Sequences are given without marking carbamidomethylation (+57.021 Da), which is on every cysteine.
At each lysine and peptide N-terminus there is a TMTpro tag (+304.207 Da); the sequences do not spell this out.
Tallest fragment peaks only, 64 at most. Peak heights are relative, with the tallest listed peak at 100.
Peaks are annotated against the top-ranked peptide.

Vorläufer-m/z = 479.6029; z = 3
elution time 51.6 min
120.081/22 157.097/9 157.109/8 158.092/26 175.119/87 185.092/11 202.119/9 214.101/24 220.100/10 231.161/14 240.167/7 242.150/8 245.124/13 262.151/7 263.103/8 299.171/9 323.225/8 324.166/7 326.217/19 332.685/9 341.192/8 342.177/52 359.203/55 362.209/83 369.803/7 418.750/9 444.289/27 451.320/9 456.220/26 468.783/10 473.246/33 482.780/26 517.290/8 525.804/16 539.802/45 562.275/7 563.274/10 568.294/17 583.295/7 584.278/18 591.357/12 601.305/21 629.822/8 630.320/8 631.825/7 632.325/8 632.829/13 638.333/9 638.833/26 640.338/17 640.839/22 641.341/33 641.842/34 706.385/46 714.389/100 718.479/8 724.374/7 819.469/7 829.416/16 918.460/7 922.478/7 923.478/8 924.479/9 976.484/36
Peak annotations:
- immonium F, 120.081
- internal PS-CO, 157.097
- y1-H2O, 157.109
- y1-NH3, 158.092
- y1, 175.119
- internal PS, 185.092
- b1++, 231.161
- internal LQ, 242.150
- y2-NH3, 245.124
- y2, 262.151
- internal FD, 263.103
- y3-H2O, 341.192
- y3-NH3, 342.177
- y3, 359.203
- b3++, 362.209
- b4++, 418.750
- y4-NH3, 456.220
- y4, 473.246
- b5++, 482.780
- b6++, 539.802
- y5-H2O, 583.295
- y5-NH3, 584.278
- b2-NH3, 591.357
- y5, 601.305
- b3-NH3, 706.385
- y6, 714.389
- b4-NH3, 819.469
- y7, 829.416
- y8, 976.484
First choice: RFDLQNPSR (confidence 0.99)
PTMs: only the fixed ones | Molecular formula: C56[13C]7H102N18[15N]2O18 | Matched intensity: 65% | Bond coverage: 8 of 8 | Source protein: SWI/SNF complex subunit SMARCC1 (Smarcc1, P97496) | Organism: Mus musculus | Order not fixed by the main ion series: none

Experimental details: The analysed material came from Mus musculus. Sample conditions: run type: fraction series; material: leukemia cells from xenograft; health: CRLF2-rearranged Ph-like B-cell acute lymphoblastic leukemia; treatment: ruxolitinib in vivo; extract: TiO2 phosphopeptide enrichment; mixed channels: ruxolitinib 0, 3, 7, 28, 56 days in two xenograft models; fraction: 20. Digest: trypsin. MS instrument: Q Exactive HF | fragmentation: HCD.